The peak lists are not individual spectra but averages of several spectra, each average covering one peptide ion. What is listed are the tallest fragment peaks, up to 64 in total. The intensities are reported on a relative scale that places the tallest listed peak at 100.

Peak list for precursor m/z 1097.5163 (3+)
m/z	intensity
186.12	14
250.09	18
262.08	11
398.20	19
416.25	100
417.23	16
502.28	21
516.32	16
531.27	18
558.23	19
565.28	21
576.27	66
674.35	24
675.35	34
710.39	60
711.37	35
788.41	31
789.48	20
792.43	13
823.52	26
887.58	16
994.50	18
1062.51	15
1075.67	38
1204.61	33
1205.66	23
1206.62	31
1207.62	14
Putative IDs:
1. NYDGDVQSDFLAQGFGSLGLMTSVLVC[Carbamidomethyl]PDGK	strong, 90%
Elemental formula: C143H220N36O49S2
Cleavages seen: 9 of 30
Order taken from the database: N1-D5, V6-Q7, S8-D9, F10-L20, M21-S23, P28-K31
Fragment assignments:
186.12	14	y2-18
250.09	18	a2
262.08	11	n/a
398.20	19	y4-18
416.25	100	y4
417.23	16	y4 isotope
502.28	21	n/a
516.32	16	n/a
531.27	18	n/a
558.23	19	y5-18
565.28	21	b5
576.27	66	y5
674.35	24	n/a
675.35	34	y6
710.39	60	n/a
711.37	35	n/a
788.41	31	y7
789.48	20	y7 isotope
792.43	13	b7
823.52	26	n/a
887.58	16	y8
994.50	18	b9
1062.51	15	n/a
1075.67	38	y10 or y21^2+
1204.61	33	n/a
1205.66	23	n/a
1206.62	31	y11
1207.62	14	y11 isotope

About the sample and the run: The sample derives from Zea mays. Fragmentation mode: HCD. Fragment tolerance: 0.5 m/z.